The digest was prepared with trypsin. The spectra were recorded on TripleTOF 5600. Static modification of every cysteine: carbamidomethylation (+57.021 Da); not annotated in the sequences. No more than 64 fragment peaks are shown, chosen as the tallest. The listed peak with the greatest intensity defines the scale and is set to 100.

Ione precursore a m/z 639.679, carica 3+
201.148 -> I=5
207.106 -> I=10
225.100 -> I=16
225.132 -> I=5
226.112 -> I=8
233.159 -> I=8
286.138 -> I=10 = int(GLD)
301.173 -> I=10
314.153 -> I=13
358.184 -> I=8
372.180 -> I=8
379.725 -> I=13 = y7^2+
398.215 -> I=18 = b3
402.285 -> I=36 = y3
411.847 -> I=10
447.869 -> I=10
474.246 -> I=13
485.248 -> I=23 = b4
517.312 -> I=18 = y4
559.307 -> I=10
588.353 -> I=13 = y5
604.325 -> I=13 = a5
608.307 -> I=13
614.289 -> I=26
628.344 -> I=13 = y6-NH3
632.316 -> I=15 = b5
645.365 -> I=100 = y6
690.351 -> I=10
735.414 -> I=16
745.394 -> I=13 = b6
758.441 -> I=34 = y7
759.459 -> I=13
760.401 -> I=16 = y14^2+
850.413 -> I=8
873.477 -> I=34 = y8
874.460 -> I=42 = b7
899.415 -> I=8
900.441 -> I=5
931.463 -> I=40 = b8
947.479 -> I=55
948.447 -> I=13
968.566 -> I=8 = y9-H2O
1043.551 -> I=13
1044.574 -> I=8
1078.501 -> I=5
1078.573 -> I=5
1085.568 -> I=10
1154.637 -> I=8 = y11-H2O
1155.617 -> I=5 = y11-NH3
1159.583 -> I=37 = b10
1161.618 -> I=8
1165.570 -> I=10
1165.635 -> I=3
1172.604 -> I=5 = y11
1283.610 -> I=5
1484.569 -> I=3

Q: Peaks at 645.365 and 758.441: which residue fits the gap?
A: Spacing 113.076 -> leucine or isoleucine (L/I), residue mass 113.084.

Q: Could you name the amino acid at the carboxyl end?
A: Arginine, i.e. R.

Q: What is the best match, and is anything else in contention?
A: FLHSFIEGLDIGADKVR (very strong)

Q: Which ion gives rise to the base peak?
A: mz=645.365; ion=y6; description=the last 6 residues (GADKVR), charge 1+